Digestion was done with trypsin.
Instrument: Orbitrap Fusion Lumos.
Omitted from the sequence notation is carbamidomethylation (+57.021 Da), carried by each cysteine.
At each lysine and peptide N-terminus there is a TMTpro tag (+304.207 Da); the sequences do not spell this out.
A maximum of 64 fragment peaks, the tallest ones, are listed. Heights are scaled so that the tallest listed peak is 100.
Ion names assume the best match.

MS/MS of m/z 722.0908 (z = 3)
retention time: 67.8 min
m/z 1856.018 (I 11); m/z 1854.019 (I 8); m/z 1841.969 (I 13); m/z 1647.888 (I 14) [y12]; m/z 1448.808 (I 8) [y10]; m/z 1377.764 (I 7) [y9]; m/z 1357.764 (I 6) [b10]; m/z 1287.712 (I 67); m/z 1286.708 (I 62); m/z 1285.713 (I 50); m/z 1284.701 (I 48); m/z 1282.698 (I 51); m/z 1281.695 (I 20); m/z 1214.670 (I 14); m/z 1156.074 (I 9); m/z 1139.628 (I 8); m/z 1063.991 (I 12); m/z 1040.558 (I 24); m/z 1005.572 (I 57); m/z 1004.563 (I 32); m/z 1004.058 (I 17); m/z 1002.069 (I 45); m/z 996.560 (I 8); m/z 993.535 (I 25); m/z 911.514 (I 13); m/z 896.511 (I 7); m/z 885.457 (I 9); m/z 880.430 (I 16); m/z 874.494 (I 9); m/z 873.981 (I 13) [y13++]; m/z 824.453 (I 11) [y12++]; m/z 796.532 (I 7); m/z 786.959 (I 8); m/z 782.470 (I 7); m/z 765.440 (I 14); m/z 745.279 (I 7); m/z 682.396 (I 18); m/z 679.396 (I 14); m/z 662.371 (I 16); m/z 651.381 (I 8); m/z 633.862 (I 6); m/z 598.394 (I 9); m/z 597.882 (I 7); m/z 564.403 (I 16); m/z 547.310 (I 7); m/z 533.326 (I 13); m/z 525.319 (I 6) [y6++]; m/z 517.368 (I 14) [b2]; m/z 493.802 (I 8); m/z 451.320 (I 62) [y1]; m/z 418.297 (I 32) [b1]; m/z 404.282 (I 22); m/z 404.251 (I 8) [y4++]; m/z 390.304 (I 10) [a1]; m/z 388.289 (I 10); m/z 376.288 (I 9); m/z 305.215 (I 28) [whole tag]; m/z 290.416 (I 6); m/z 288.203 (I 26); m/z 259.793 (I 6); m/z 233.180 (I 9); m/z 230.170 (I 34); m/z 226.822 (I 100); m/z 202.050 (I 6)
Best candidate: IVAQAQAEIEAERK
Assignment confidence: firm, 99%
Not ruled out: none in contention
Mods: only the fixed ones
Precursor error: -0.1 ppm
Order not fixed by the main ion series: A3-Q4, Q6-E8, I9-E10, A11-R13